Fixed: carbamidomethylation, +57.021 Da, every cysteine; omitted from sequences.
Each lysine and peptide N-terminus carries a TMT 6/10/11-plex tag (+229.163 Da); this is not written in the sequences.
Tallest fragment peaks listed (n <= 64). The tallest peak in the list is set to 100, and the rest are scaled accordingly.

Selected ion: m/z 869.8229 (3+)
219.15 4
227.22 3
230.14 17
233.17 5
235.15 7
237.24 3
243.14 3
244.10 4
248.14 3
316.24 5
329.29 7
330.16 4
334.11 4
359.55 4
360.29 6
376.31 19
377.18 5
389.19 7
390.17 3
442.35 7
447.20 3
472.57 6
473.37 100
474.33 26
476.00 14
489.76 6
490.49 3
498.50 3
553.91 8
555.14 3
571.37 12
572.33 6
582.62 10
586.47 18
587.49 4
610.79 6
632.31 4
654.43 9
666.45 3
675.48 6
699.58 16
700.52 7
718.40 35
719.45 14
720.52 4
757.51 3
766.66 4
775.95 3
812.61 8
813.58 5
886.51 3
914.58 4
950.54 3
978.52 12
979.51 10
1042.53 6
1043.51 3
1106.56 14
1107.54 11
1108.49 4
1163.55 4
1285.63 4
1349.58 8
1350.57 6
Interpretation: VLEM[+15.9949]PYQGGELSM[+15.9949]VILLPK
Estimated probability: 0.99
Competing matches: none found
Mods: oxidation on M4 and oxidation on M13 | Molecular formula: C113[13C]8H201N23[15N]2O33S2 | Monoisotopic mass: 2606.4469 Da | Error: -0.0 ppm | Intensity explained: 65% | Cleavages seen: 14 of 18 | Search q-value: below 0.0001 | Source protein: Leukocyte elastase inhibitor A (Serpinb1a, Q9D154) | Location: 216-234
Annotated peaks:
237.24 → y2++
329.29 → b1+
376.31 → y1+
377.18 → y1+ isotope
442.35 → b2+
473.37 → y2+
474.33 → y2+ isotope
571.37 → b3+
582.62 → b8++
586.47 → y3+
587.49 → y3+ isotope
610.79 → b9++
666.45 → b10-H2O++
675.48 → b10++
699.58 → y4+
700.52 → y4+ isotope
718.40 → b4+
719.45 → b4+ isotope
812.61 → y5+
813.58 → y5+ isotope
950.54 → a6+
978.52 → b6+
1106.56 → b7+
1107.54 → b7+ isotope
1163.55 → b8+
1349.58 → b10+
1350.57 → b10+ isotope

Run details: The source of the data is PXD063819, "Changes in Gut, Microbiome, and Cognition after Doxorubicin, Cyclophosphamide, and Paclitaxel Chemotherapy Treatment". Sample organism: Mus musculus. Proteolysis was carried out with trypsin. Instrument for these spectra: Orbitrap Eclipse. Fragments were measured at unit resolution, so match them within 0.5 m/z.